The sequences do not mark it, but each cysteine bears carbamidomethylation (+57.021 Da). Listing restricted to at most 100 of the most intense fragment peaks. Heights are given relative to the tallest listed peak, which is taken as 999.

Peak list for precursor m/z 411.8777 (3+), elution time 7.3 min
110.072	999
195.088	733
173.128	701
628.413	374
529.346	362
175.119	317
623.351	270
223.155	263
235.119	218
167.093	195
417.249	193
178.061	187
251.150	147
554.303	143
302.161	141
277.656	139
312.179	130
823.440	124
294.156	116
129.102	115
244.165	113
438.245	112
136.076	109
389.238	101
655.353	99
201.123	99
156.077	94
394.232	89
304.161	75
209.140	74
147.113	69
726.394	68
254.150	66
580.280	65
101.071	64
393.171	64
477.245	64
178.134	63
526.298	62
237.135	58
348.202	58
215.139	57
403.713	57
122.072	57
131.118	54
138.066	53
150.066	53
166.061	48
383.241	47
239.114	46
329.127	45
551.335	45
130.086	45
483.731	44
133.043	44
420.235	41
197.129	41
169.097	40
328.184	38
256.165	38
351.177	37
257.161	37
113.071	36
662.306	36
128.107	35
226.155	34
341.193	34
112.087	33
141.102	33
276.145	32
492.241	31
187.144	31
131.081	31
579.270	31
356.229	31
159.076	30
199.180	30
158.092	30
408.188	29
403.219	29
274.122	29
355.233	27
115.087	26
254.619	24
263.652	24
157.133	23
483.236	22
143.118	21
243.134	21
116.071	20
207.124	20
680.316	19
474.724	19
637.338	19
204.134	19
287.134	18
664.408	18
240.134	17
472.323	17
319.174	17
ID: HICPATHIER
Chance of being right: 0.99
PTMs: only the fixed ones; Theoretical neutral mass: 1232.6084 Da; Error: +2.3 ppm; Matched intensity: 33%; Bonds covered: 8 of 9; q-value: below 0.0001; From protein: Cytochrome b5 domain-containing protein 1 (CHLRE_09g403200v5, A0A2K3DCN8); Organism: Chlamydomonas reinhardtii; Order taken from the database: H1-I2
Annotated peaks: {"immonium H": 110.072, "immonium R-NH3": 112.087, "immonium C(cam)": 133.043, "y1-NH3": 158.092, "y1": 175.119, "a2": 223.155, "b2": 251.150, "b4++": 254.619, "y4++": 277.656, "y2-NH3": 287.134, "y2": 304.161, "y5-H2O++": 319.174, "y5++": 328.184, "int. CPA": 329.127, "b3-H2O": 393.171, "y7-H2O++": 403.219, "y7-NH3++": 403.713, "y3": 417.249, "y8-H2O++": 483.236, "y8-NH3++": 483.731, "y8++": 492.241, "y4": 554.303, "b5": 579.270, "y5-H2O": 637.338, "y5": 655.353, "b6-H2O": 662.306, "b6": 680.316, "y6": 726.394, "y7": 823.440}

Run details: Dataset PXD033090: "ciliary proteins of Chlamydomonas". The sample under study is from Chlamydomonas reinhardtii. Experimental condition: strain: 21gr (CC-1690, mt+); genotype: wild type; material: cilia. The protease here was trypsin. Instrument used: Q Exactive HF. Fragmentation used: HCD.